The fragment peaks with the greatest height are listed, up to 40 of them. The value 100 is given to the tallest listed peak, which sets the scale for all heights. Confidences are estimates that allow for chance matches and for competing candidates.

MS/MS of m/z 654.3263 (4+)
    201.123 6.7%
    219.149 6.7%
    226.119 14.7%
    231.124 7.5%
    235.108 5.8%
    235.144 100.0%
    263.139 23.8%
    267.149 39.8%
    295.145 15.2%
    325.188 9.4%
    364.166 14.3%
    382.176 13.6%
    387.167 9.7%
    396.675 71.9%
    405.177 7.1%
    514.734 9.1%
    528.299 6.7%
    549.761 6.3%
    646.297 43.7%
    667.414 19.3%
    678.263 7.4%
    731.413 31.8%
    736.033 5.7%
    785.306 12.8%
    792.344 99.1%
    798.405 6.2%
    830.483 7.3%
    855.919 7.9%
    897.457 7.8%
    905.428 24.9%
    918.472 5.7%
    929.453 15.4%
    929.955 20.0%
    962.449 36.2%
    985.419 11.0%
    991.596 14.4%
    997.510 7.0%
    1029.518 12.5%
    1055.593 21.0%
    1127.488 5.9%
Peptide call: YVFFSIFDC[+57.0215]DKHPQVPLM[+15.9949]NIK (probable)
Modifications: carbamidomethylation on C9 and oxidation on M18
Calculated mass: 2613.2760 Da
Error: +0.0 ppm
Bond coverage: 8 of 20
Protein: NmrA-like domain-containing protein (CHLRE_02g142146v5, A8JDK2)
Species: Chlamydomonas reinhardtii
Labelled peaks: 731.413 is y(6), 830.483 is y(7), 1055.593 is y(9), 528.299 is y(9)(2+), 798.405 is y(13)(2+), 855.919 is y(14)(2+), 929.453 is y(15)(2+), 1029.518 is y(17)(2+), 263.139 is b(2), 667.414 is y(6)-CH4SO, 991.596 is y(9)-CH4SO, 897.457 is y(15)-CH4SO(2+), 997.510 is y(17)-CH4SO(2+), 235.144 is a(2), 325.188 is internal-PQV, 364.166 is internal-FFS-H2O, 382.176 is internal-FFS, 929.955 is y(15)(2+)+i

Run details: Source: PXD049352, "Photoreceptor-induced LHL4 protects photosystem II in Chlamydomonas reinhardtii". The sample originates from Chlamydomonas reinhardtii. The sample was digested using trypsin. Data acquired on Orbitrap Exploris 480.